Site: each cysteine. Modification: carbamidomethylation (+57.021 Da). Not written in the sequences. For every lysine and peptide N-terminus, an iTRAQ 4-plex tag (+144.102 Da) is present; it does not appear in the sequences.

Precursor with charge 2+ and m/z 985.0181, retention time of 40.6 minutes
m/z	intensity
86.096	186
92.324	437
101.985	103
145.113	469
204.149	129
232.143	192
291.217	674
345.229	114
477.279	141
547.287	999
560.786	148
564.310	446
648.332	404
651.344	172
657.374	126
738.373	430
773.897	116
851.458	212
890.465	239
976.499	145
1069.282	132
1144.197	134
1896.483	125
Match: SLSDTLEEVLSSSGEK (confidence 0.99)
Modifications: only the fixed ones | Calculated mass: 1968.0143 Da | Precursor mass error: +3.7 ppm | Neutral mass: 1968.022 Da | Order not fixed by the main ion series: S3-D4, L6-E7, E8-V9, G14-E15
Ions assigned: 86.096: imm L/I | 204.149: a1 | 232.143: b1 | 291.217: y1 | 345.229: b2 | 477.279: y3 | 547.287: b4 | 564.310: y4 | 648.332: b5 | 651.344: y5 | 738.373: y6 | 851.458: y7 | 890.465: b7 | 976.499: parent-17^2

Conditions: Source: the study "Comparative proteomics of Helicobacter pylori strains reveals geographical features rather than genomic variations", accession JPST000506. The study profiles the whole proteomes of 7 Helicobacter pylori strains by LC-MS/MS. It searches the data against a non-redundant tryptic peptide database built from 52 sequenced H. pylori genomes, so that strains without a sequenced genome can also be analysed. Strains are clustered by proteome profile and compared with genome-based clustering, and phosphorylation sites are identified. Recorded for this sample: organism: Helicobacter pylori. Protease for the digest: trypsin.